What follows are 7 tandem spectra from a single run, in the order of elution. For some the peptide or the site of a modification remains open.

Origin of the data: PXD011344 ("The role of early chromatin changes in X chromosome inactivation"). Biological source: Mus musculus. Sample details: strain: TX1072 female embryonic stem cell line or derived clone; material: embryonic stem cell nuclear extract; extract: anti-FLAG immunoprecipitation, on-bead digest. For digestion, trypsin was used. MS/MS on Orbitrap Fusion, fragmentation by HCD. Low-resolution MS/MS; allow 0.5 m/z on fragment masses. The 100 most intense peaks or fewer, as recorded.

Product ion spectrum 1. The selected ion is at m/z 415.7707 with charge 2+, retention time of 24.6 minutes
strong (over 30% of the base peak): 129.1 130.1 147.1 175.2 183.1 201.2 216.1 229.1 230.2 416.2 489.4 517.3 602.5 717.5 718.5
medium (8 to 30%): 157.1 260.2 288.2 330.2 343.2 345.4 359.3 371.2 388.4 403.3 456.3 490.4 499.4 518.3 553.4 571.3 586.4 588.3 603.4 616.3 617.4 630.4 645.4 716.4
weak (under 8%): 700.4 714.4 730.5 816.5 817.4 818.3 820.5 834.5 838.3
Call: LDLTKLK
Confidence in the match: confident, 98%
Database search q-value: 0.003 | Precursor neutral mass: 829.527 Da | Residues whose order the peaks leave open: none
Explained peaks:
m/z 129.1: y1-H2O
m/z 717.5: y6
m/z 602.5: y5
m/z 201.2: a2
m/z 718.5: y6+i
m/z 489.4: y4
m/z 229.1: b2
m/z 147.1: y1
m/z 260.2: y2
m/z 603.4: y5+i
m/z 388.4: y3
m/z 371.2: y3-NH3
m/z 490.4: y4+i
m/z 571.3: b5
m/z 359.3: y6²⁺
m/z 553.4: b5-H2O
m/z 700.4: y6-NH3

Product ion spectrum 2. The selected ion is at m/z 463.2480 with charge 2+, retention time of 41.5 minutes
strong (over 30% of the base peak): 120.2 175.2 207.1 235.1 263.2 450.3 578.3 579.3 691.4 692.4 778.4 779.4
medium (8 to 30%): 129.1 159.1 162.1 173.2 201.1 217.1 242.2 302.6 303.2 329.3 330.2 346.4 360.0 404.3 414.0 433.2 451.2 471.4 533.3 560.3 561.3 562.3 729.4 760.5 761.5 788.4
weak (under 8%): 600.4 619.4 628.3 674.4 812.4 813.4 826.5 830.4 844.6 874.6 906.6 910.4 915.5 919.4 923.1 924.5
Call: FSLQFQR
Confidence in the match: confident, 99%
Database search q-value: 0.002 | Precursor neutral mass: 924.481 Da | Residues whose order the peaks leave open: none
Explained peaks:
m/z 778.4: y6
m/z 691.4: y5
m/z 578.3: y4
m/z 450.3: y3
m/z 207.1: a2
m/z 779.4: y6+i
m/z 692.4: y5+i
m/z 579.3: y4+i
m/z 175.2: y1
m/z 235.1: b2
m/z 561.3: y4-NH3
m/z 451.2: y3+i
m/z 760.5: y6-H2O
m/z 217.1: b2-H2O
m/z 303.2: y2
m/z 330.2: b3-H2O
m/z 433.2: y3-NH3
m/z 560.3: y4-H2O
m/z 562.3: y4-NH3+i
m/z 346.4: y5²⁺
m/z 674.4: y5-NH3

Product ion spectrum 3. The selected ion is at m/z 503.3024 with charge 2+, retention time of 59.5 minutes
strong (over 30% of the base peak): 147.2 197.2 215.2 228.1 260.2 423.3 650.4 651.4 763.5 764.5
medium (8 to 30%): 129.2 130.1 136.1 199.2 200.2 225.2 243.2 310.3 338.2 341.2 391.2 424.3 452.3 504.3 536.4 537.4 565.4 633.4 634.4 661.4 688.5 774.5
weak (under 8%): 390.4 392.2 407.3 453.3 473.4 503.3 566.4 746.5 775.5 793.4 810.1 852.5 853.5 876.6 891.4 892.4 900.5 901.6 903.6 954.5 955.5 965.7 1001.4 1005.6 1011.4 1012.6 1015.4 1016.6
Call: ELINIYLK
Confidence in the match: confident, 99%
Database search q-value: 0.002 | Precursor neutral mass: 1004.590 Da | Residues whose order the peaks leave open: none
Explained peaks:
m/z 650.4: y5
m/z 215.2: a2
m/z 763.5: y6
m/z 423.3: y3
m/z 651.4: y5+i
m/z 147.2: y1
m/z 764.5: y6+i
m/z 260.2: y2
m/z 536.4: y4
m/z 129.2: y1-H2O
m/z 243.2: b2
m/z 424.3: y3+i
m/z 633.4: y5-NH3
m/z 565.4: b5-H2O
m/z 136.1: imm(Y)
m/z 452.3: b4-H2O
m/z 225.2: b2-H2O
m/z 338.2: b3-H2O
m/z 634.4: y5-NH3+i
m/z 876.6: y7

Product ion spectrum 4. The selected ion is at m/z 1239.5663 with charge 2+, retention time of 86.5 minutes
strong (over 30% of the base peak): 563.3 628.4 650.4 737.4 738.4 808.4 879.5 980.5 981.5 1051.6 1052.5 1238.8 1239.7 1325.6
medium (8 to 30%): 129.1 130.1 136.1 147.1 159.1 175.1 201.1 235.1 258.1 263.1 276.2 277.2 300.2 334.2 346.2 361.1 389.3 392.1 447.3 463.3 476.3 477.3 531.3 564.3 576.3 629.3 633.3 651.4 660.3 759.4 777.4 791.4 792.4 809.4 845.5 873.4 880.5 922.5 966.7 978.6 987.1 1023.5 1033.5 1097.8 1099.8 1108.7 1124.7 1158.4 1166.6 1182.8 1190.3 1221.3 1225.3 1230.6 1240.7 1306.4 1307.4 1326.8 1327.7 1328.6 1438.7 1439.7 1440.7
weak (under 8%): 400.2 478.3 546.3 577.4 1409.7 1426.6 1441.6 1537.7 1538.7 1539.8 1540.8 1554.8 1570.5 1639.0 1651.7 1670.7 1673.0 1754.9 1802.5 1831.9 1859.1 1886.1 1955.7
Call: unassigned
Precursor neutral mass: 2477.118 Da

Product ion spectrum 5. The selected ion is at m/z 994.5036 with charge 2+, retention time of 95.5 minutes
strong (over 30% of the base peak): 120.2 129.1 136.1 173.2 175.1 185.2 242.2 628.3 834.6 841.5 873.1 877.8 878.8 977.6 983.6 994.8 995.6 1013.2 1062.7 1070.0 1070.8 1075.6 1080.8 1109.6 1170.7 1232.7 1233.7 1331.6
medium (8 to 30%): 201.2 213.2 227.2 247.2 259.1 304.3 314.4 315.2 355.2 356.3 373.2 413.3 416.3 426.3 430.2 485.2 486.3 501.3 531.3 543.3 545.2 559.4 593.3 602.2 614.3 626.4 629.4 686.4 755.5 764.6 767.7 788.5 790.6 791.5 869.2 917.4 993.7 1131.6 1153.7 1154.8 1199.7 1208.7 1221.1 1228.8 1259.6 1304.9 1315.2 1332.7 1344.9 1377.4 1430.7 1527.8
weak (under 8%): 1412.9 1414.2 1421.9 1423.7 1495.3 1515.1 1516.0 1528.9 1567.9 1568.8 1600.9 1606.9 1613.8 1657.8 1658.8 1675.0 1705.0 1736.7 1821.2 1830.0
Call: no confident match
Precursor neutral mass: 1986.993 Da

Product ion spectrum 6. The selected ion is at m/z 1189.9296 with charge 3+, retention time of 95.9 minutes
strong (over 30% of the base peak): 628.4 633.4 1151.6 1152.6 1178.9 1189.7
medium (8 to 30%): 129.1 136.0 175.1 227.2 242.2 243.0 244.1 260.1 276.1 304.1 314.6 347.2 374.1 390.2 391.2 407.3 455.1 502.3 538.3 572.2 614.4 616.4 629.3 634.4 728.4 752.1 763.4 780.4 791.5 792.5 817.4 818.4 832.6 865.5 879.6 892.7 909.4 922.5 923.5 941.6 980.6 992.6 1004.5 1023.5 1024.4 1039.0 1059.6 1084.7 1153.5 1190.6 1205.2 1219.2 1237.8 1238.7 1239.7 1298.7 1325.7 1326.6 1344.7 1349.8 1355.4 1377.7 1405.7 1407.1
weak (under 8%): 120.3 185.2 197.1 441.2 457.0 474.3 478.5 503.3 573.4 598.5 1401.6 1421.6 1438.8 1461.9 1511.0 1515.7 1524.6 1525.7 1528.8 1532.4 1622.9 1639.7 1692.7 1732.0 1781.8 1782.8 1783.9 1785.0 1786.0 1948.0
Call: unknown
Precursor neutral mass: 3566.767 Da

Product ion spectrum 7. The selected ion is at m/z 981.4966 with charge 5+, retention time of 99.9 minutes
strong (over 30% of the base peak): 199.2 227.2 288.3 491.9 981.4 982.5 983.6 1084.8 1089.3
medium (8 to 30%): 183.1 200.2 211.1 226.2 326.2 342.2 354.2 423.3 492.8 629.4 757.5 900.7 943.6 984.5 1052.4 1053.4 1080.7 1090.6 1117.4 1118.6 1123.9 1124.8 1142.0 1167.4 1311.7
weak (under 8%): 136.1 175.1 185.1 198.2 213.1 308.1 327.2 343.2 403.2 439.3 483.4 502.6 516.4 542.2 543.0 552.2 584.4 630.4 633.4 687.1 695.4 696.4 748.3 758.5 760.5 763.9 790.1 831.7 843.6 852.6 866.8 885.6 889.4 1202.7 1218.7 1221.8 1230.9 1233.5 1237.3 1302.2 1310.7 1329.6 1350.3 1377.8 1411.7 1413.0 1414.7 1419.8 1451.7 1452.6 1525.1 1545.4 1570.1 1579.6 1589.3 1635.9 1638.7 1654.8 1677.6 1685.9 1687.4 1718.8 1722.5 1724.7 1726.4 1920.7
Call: none found
Precursor neutral mass: 4902.447 Da